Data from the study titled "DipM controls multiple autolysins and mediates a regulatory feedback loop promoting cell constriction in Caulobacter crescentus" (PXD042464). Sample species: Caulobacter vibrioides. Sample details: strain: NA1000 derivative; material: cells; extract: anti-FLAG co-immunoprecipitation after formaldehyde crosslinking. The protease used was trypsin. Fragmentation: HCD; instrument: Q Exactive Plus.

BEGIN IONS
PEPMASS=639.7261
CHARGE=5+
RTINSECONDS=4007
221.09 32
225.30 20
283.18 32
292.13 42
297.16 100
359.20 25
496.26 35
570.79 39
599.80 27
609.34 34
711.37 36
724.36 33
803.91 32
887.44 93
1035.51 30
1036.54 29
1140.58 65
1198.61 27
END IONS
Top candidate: SKMELLDAFVGYAYPAQIGPGVYDIHSPR, probability 0.90
Modified residues: none; Monoisotopic mass: 3193.5907 Da; Mass error: +1.1 ppm; Bond coverage: 9 of 28; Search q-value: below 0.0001; Organism: Caulobacter vibrioides; Measured neutral mass: 3193.594 Da; Order not fixed by the main ion series: K2-F9, V10-Y14, P15-G19, P20-V22, S27-R29
Fragment matches: 221.09 int GY | 292.13 int GYA | 297.16 int PAQ | 359.20 y3 | 496.26 y4 | 570.79 y10++ | 609.34 y5 | 711.37 y13-NH3++ | 724.36 y6 | 803.91 y15++ | 887.44 y7 | 1035.51 b9 | 1036.54 y28+++ | 1140.58 y10